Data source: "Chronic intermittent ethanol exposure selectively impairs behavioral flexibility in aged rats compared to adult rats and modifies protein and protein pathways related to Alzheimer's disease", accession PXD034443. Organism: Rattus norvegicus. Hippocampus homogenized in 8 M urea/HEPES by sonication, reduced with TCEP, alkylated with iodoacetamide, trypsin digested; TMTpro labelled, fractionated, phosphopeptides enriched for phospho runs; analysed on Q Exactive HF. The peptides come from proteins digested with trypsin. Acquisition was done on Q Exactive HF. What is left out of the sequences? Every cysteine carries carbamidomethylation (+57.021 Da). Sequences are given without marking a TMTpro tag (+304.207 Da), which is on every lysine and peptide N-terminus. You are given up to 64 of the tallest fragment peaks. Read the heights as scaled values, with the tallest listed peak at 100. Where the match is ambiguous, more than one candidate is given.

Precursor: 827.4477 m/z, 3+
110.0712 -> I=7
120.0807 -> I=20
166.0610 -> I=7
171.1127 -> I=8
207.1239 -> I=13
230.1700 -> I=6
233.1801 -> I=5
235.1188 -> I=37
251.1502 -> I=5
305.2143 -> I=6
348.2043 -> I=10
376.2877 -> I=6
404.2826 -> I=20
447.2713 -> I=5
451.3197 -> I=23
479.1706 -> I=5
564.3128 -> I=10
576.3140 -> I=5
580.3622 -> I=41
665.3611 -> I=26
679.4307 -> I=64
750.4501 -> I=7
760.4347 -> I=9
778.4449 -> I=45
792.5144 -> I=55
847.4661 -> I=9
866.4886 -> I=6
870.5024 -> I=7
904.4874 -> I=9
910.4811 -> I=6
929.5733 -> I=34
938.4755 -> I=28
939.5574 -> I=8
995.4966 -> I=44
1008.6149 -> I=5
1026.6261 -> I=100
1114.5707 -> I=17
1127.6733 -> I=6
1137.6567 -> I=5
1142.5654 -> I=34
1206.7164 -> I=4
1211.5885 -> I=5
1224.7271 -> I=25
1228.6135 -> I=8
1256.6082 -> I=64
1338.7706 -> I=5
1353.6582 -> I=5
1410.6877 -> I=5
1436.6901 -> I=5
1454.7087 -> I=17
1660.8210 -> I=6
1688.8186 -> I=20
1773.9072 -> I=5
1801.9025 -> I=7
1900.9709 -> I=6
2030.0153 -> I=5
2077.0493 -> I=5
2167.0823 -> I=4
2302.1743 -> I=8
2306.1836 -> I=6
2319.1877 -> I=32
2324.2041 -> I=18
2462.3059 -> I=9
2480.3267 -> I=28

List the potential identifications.
- VCTLCGFNPTPHLVEK (confidence 99%)

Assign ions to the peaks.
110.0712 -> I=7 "imm. H"
120.0807 -> I=20 "imm. F"
166.0610 -> I=7 "unknown"
171.1127 -> I=8 "unknown"
207.1239 -> I=13 "int(PH-CO)"
230.1700 -> I=6 "unknown"
233.1801 -> I=5 "unknown"
235.1188 -> I=37 "int(PH)"
251.1502 -> I=5 "int(HL)"
305.2143 -> I=6 "whole tag"
348.2043 -> I=10 "int(PHL)"
376.2877 -> I=6 "a1"
404.2826 -> I=20 "b1"
447.2713 -> I=5 "int(PHLV)"
451.3197 -> I=23 "y1"
479.1706 -> I=5 "int(CGFN)"
564.3128 -> I=10 "b2"
576.3140 -> I=5 "int(PHLVE)"
580.3622 -> I=41 "y2"
665.3611 -> I=26 "b3"
679.4307 -> I=64 "y3"
750.4501 -> I=7 "a4"
760.4347 -> I=9 "b4-H2O"
778.4449 -> I=45 "b4"
792.5144 -> I=55 "y4"
847.4661 -> I=9 "unknown"
866.4886 -> I=6 "unknown"
870.5024 -> I=7 "unknown"
904.4874 -> I=9 "unknown"
910.4811 -> I=6 "a5"
929.5733 -> I=34 "y5"
938.4755 -> I=28 "b5"
939.5574 -> I=8 "unknown"
995.4966 -> I=44 "b6"
1008.6149 -> I=5 "y6-H2O"
1026.6261 -> I=100 "y6"
1114.5707 -> I=17 "a7"
1127.6733 -> I=6 "y7"
1137.6567 -> I=5 "unknown"
1142.5654 -> I=34 "b7"
1206.7164 -> I=4 "y8-H2O"
1211.5885 -> I=5 "unknown"
1224.7271 -> I=25 "y8"
1228.6135 -> I=8 "a8"
1256.6082 -> I=64 "b8"
1338.7706 -> I=5 "y9"
1353.6582 -> I=5 "b9"
1410.6877 -> I=5 "unknown"
1436.6901 -> I=5 "b10-H2O"
1454.7087 -> I=17 "b10"
1660.8210 -> I=6 "a12"
1688.8186 -> I=20 "b12"
1773.9072 -> I=5 "a13"
1801.9025 -> I=7 "b13"
1900.9709 -> I=6 "b14"
2030.0153 -> I=5 "b15"
2077.0493 -> I=5 "y15"
2167.0823 -> I=4 "unknown"
2302.1743 -> I=8 "unknown"
2306.1836 -> I=6 "unknown"
2319.1877 -> I=32 "unknown"
2324.2041 -> I=18 "unknown"
2462.3059 -> I=9 "unknown"
2480.3267 -> I=28 "prec"

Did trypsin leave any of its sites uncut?
No.

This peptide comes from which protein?
Protein bassoon (Bsn, O88778), residues 489 to 504.